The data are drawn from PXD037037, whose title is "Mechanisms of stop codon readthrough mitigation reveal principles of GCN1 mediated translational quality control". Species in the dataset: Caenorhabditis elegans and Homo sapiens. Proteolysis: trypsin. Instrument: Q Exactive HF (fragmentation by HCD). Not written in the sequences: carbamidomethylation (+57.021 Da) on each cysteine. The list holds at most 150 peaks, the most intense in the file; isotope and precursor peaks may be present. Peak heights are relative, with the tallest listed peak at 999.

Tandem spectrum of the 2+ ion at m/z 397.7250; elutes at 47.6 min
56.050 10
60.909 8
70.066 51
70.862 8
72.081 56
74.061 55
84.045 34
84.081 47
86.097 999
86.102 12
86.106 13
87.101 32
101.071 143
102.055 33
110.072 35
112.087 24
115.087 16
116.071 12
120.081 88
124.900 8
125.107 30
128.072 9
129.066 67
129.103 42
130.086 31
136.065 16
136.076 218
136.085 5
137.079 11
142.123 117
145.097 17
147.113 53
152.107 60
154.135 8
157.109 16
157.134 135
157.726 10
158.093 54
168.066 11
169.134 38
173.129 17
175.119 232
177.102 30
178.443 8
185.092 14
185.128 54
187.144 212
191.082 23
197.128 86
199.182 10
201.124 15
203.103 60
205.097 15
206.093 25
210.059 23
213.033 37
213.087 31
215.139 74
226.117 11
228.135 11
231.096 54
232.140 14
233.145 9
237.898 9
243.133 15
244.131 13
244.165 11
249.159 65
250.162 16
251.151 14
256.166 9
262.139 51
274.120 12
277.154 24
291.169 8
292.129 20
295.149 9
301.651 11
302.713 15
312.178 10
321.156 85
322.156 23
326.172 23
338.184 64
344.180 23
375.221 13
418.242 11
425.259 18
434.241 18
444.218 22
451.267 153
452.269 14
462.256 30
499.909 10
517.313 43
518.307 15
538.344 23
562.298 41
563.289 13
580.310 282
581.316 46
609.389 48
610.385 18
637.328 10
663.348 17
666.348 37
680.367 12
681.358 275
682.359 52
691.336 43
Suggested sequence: ISHLEVP
Assignment confidence: firm
Molecular formula: C36H59N9O11
Precursor error: +2.6 ppm
Explained intensity: 45%
Backbone bonds with an ion: 6 of 6
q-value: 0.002
Protein: Immunoglobulin domain and leucine-rich repeat-containing protein 2 (iglr-2, P34595)
Location: 180-186
Organism: Caenorhabditis elegans
Measured neutral mass: 793.435 Da
Cleavage: one end was not made by the enzyme
Explained peaks: 86.097 = imm. L/I | 580.310 = b5 | 681.358 = y6 | 451.267 = b4 | 197.128 = y2-H2O | 215.139 = y2 | 338.184 = b3 | 72.081 = imm. V | 682.359 = y6 isotope | 70.066 = imm. P | 581.316 = b5 isotope | 562.298 = b5-H2O | 110.072 = imm. H | 84.045 = imm. E-H2O | 102.055 = imm. E | 87.101 = imm. L/I isotope | 344.180 = y3 | 326.172 = y3-H2O | 173.129 = a2 | 663.348 = y6-H2O | 243.133 = internal LE | 201.124 = b2 | 251.151 = internal HL | 452.269 = b4 isotope | 116.071 = y1